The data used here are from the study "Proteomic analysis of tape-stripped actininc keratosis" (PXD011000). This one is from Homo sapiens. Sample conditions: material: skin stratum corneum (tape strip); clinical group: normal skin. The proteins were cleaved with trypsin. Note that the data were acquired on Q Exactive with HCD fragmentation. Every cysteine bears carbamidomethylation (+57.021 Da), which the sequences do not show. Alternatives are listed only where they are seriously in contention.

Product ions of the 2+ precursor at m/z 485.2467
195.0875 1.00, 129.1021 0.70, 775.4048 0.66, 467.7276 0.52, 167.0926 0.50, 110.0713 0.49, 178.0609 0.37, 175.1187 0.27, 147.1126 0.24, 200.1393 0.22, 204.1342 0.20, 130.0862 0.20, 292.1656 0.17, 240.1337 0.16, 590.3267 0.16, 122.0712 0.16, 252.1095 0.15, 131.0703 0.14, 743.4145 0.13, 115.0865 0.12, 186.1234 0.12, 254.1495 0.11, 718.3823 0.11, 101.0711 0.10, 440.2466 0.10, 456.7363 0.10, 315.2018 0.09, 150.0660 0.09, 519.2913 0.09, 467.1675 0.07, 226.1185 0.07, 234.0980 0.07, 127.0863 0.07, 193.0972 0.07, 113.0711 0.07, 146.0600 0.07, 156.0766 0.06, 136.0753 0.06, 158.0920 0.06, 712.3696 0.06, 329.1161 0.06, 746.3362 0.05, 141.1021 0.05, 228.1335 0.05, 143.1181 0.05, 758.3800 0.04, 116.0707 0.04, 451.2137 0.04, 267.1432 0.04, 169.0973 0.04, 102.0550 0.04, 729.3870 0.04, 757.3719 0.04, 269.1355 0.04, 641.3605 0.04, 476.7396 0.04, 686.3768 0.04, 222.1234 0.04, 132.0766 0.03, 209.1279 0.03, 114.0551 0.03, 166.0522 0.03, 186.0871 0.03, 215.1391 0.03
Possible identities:
#1 GHGQASSAVR (prob. 99%)
PTMs: none; Elemental formula: C38H64N16O14; Share of listed intensity explained: 42%; Backbone bonds with an ion: 6 of 9; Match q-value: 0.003; Source protein: Filaggrin (FLG, P20930); Organism: Homo sapiens; Specificity: one end was not made by the enzyme
Fragment ions: {"101.07": "Imm-Q", "110.07": "Imm-H", "158.09": "y(1)-NH3", "167.09": "a(2)", "175.12": "y(1)", "186.09": "int GQ", "195.09": "b(2)", "234.10": "b(3)-H2O", "252.11": "b(3)", "456.74": "y(9) 2+", "476.74": "parent-NH3 2+", "519.29": "y(5)", "590.33": "y(6)", "718.38": "y(7)", "758.38": "y(8)-NH3", "775.40": "y(8)"}